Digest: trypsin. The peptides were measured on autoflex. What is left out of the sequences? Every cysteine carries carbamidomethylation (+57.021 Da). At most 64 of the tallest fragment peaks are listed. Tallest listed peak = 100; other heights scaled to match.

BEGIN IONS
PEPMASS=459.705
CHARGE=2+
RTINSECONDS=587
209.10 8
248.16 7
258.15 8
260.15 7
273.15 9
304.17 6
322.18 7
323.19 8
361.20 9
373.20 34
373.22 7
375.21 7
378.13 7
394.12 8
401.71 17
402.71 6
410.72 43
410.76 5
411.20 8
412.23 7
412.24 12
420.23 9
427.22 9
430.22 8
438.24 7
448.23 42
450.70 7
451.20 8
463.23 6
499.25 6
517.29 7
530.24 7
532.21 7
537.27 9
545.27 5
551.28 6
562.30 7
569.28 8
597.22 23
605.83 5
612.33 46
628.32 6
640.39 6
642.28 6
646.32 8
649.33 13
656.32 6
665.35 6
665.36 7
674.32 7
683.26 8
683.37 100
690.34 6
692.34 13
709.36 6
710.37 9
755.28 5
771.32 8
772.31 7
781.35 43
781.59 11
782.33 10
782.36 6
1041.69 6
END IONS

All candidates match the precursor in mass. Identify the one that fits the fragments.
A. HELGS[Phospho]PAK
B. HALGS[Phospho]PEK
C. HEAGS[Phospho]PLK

B.

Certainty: 0.99
Annotation: y7-H3PO4 683.37; y6-H3PO4 612.33; y7 781.35; precursor-H3PO4^2+ 410.72; b5-H3PO4 448.23; y3 373.20; y5 597.22; b6-H3PO4^2+ 273.15; b4-H2O 361.20; b2 209.10; y2-H2O 258.15; precursor-NH3^2+ 451.20; precursor-H2O^2+ 450.70; b7 772.31; b3 322.18; b7-H3PO4 674.32; b3-H2O 304.17; y5-H3PO4 499.25; b6-H3PO4 545.27